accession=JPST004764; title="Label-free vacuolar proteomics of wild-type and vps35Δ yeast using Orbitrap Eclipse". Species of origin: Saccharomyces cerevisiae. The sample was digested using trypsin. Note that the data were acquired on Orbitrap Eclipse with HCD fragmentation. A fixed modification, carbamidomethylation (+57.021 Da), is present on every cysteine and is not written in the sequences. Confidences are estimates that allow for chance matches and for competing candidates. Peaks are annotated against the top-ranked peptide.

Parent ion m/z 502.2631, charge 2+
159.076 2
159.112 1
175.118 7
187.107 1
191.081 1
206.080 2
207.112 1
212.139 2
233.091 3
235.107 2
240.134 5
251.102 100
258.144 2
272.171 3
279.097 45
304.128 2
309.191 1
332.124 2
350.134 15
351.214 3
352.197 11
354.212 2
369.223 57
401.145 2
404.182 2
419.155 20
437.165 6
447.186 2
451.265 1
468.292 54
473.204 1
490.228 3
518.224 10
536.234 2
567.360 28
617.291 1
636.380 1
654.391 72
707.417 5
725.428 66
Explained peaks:
y1	175.118
y2	272.171
y3	369.223
y4	468.292
y5	567.360
y6	654.391
y7	725.428
b2	279.097
b3	350.134
b4	437.165
b5	536.234
y3-H2O	351.214
y3-NH3	352.197
y4-NH3	451.265
y6-H2O	636.380
y7-H2O	707.417
y7-H2O++	354.212
b3-H2O	332.124
b4-H2O	419.155
b5-H2O	518.224
b6-H2O	617.291
a2	251.102
int(AS)	159.076
int(SV-CO)	159.112
int(SV)	187.107
int(YA-CO)	207.112
int(YA)	235.107
int(ASV-H2O)	240.134
int(ASV)	258.144
Sequence: DYASVVPPR [99%]
Modified residues: none
Molecular formula: C45H70N12O14
Calculated monoisotopic mass: 1002.5134 Da
Precursor mass error: -1.8 ppm
Bonds covered: 7 of 8
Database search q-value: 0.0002
From protein: Aminopeptidase Y (APE3, P37302)
Position in protein: 191-199
Precursor neutral mass: 1002.512 Da